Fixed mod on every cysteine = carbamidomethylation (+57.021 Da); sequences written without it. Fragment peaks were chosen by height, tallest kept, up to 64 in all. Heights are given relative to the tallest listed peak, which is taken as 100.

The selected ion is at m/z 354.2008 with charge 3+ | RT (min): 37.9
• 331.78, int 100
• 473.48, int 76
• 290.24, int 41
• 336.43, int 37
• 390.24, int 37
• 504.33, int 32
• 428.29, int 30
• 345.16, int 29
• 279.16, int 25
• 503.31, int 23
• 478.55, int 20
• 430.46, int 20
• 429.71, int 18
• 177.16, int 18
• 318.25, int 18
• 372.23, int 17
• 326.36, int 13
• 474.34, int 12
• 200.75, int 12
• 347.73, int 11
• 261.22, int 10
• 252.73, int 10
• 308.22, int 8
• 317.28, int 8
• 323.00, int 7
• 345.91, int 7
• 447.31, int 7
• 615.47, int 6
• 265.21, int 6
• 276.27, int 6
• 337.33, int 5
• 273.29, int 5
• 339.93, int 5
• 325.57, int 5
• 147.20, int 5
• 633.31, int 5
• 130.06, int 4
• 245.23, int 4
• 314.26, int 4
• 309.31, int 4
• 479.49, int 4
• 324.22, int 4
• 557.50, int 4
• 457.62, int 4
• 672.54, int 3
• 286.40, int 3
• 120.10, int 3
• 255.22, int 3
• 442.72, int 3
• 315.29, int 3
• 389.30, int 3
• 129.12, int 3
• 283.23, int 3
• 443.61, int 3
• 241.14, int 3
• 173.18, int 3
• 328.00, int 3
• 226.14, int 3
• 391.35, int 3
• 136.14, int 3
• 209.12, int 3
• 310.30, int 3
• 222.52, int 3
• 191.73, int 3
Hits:
1. KVSIEDLEK, probability 98%
PTMs: none
Molecular formula: C46H81N11O17
Backbone bonds with an ion: 5 of 8
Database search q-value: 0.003
Protein's organism: Staphylococcus aureus
Residues whose order the peaks leave open: K1-I4
Fragment assignments:
ion	m/z
y_1	147.20
y_2	276.27
y_3	389.30
y_4	504.33
y_4²⁺	252.73
y_5	633.31
y_5²⁺	317.28
b_4	428.29
b_5²⁺	279.16
b_6²⁺	336.43
y_3-NH3	372.23
y_5-H2O²⁺	308.22

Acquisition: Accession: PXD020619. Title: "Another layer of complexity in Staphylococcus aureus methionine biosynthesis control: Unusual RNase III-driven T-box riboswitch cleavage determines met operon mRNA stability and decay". The sample is from Staphylococcus aureus subsp. aureus str. Newman. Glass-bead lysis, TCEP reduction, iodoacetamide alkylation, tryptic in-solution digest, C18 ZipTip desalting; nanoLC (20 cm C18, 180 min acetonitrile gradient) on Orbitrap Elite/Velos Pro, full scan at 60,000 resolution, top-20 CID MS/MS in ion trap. Sample details: strain: Newman; material: cells; medium: chemically defined medium without methionine; treatment: methionine addition after methionine deprivation; dose: 10 mM methionine; time: 60 min after methionine addition; method: Orbitrap Elite, label-free. The peptides come from proteins digested with trypsin. Fragmentation by CID. Expect fragment mass errors of up to 0.5 m/z.